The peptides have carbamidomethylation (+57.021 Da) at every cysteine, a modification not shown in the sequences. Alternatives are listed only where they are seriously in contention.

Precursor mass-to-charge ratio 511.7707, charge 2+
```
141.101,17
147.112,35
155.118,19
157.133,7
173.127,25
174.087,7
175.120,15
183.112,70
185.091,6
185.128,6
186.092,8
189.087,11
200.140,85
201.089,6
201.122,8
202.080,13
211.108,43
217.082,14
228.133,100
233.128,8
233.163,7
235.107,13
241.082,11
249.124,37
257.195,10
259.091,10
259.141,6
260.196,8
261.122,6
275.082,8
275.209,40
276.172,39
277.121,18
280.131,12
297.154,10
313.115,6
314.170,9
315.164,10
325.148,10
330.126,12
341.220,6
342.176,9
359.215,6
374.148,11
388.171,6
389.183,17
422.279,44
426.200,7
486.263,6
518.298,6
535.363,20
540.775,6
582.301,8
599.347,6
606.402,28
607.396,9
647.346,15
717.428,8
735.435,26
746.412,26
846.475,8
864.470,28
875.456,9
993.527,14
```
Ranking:
  FEVNCLIK: 0.90
Calculated mass: 1021.5267 Da; Intensity explained: 13%; Bond coverage: 5 of 7; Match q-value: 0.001; Protein: Calaxin (CLXN, Q9HAE3); Position in protein: 23-30; Species: Homo sapiens; Order taken from the database: N4-L6
Matched peaks: 147.112 -> y1 | 260.196 -> y2 | 647.346 -> y5 | 746.412 -> y6 | 875.456 -> y7 | 277.121 -> b2 | 249.124 -> a2

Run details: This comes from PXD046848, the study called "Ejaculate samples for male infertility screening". Derived from Homo sapiens. Conditions of this sample: material: spermatozoa; clinical group: healthy normozoospermic fertile. Digested with trypsin. Spectra from Q Exactive HF.